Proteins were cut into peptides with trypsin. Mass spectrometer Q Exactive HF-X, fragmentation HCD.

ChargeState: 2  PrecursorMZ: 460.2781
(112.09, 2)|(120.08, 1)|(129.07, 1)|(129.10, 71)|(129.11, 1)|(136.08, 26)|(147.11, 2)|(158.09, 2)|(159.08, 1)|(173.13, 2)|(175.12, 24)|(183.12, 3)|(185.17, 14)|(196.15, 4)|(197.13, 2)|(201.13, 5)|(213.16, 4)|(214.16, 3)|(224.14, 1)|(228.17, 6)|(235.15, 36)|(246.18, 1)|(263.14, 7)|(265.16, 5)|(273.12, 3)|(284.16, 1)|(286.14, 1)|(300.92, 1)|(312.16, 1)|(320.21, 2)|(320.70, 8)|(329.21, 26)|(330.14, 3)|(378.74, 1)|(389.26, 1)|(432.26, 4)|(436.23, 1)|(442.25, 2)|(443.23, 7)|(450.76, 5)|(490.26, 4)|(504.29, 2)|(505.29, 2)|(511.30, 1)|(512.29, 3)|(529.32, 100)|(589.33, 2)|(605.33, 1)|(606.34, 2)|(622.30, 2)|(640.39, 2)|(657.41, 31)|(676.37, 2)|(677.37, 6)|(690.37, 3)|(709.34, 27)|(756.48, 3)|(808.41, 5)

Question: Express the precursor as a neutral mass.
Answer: Multiplying (m/z − 1.00728) by 2 gives a neutral mass of 918.542 Da.

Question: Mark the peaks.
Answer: y1 = 175.12 | y4 = 432.26 | y5 = 529.32 | y5 2+ = 265.16 | y6 = 657.41 | y6 2+ = 329.21 | y7 = 756.48 | y7 2+ = 378.74 | b2 = 263.14 | y1-NH3 = 158.09 | y5-H2O = 511.30 | y5-NH3 = 512.29 | y6-NH3 = 640.39 | y6-H2O 2+ = 320.21 | y6-NH3 2+ = 320.70 | a2 = 235.15 | internal VK = 228.17 | internal PSV = 284.16 | immonium R-NH3 = 112.09 | immonium Y = 136.08

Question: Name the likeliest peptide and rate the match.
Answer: YVKPSVAR
How sure: 0.99

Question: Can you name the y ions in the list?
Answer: y1, y4, y5, y6 and y7.

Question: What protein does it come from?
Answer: Small ribosomal subunit protein bS21 (rpsU, A0AB35G0Y4, Leuconostoc gelidum), residues 38 to 45.

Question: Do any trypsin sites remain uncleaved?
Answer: No.

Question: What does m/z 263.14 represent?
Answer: The signal at m/z 263.14 corresponds to b2, namely the first 2 residues (YV), charge 1+.